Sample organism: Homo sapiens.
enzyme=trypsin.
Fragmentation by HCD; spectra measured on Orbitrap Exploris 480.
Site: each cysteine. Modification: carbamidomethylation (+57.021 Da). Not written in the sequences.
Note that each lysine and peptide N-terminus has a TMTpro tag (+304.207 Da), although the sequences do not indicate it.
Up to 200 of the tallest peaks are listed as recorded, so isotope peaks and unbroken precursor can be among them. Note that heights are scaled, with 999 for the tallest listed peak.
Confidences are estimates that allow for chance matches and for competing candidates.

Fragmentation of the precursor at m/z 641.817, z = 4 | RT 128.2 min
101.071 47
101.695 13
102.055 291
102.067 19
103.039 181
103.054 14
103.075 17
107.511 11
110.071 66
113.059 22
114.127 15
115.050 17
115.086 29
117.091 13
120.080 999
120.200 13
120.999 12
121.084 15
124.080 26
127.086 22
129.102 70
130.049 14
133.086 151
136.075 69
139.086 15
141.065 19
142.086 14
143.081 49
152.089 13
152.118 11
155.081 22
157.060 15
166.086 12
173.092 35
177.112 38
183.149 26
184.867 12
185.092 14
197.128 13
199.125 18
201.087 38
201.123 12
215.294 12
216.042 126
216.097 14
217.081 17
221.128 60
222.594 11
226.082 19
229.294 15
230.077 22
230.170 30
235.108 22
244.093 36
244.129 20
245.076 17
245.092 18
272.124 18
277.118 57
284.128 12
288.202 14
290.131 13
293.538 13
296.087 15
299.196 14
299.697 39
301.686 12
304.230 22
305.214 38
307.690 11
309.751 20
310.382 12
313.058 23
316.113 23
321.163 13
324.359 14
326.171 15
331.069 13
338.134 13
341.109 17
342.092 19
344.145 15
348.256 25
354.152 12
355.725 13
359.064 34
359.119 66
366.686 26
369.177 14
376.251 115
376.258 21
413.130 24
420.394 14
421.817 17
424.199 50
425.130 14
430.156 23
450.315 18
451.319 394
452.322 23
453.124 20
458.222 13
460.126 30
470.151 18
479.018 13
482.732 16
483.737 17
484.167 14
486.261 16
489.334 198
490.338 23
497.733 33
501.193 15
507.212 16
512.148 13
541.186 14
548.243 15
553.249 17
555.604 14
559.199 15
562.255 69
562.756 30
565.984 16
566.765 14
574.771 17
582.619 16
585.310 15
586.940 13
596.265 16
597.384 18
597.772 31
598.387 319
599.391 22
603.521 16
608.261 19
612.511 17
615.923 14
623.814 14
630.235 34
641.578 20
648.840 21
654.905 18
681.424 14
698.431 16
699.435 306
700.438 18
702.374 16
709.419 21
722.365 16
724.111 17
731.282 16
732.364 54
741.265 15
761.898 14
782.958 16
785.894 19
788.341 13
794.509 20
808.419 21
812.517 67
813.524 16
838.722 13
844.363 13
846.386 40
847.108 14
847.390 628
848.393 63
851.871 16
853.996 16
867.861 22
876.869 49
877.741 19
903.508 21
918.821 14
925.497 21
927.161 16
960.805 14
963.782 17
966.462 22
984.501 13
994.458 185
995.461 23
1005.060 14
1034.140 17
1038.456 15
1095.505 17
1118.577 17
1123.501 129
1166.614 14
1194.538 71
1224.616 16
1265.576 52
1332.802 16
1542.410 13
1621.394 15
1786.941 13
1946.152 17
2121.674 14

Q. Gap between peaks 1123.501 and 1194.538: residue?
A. Observed difference: 71.037. Matching residue: alanine (A). Residue mass: 71.037.

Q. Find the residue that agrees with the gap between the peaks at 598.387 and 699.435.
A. Delta = 101.048; match: threonine (T) (residue mass 101.048).

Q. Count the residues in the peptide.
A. 16 residues.

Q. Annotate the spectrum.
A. 451.319 is y1 +K; 598.387 is y2 +F; 299.697 is y2(2+); 699.435 is y3 +T; 812.517 is y4 +L; 785.894 is y11(2+); 1038.456 is y14(2+) +Y(ph)DF; 376.251 is b1 +A; 489.334 is b2 +I; 732.364 is b3 +Y(ph); 847.390 is b4 +D; 994.458 is b5 +F; 1123.501 is b6 +E; 1194.538 is b7 +A; 1265.576 is b8 +A; 681.424 is y3-18; 794.509 is y4-18; 348.256 is a1; 966.462 is a5; 1095.505 is a6; 115.086 is int(AA-28); 143.081 is int(AA); 173.092 is int(EA-28); 201.087 is int(EA); 216.097 is int(NE-28); 217.081 is int(ED-28); 226.082 is int(NE-18); 230.077 is int(DN); 244.093 is int(NE); 245.076 is int(ED); 272.124 is int(EAA); 277.118 is int(FE); 316.113 is int(AED); 331.069 is int(Y(ph)D-28); 341.109 is int(EDN-18); 359.064 is int(Y(ph)D); 359.119 is int(EDN); 430.156 is int(AEDN); 458.222 is int(NELT); 102.055 is immonium E; 120.080 is immonium F; 136.075 is immonium Y; 216.042 is immonium Y(ph); 305.214 is tag ion; 121.084 is immonium F iso1; 452.322 is y1 iso1; 490.338 is b2 iso1; 599.391 is y2 iso1; 700.438 is y3 iso1; 813.524 is y4 iso1; 848.393 is b4 iso1; 995.461 is b5 iso1

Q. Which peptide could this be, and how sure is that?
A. AIY(ph)DFEAAEDNELTFK
Confidence: 99%
Lower-ranked matches: nothing close

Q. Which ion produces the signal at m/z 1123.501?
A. Ion: b6. m/z: 1123.501. Corresponds to the first 6 residues (AIYDFE), charge 1+.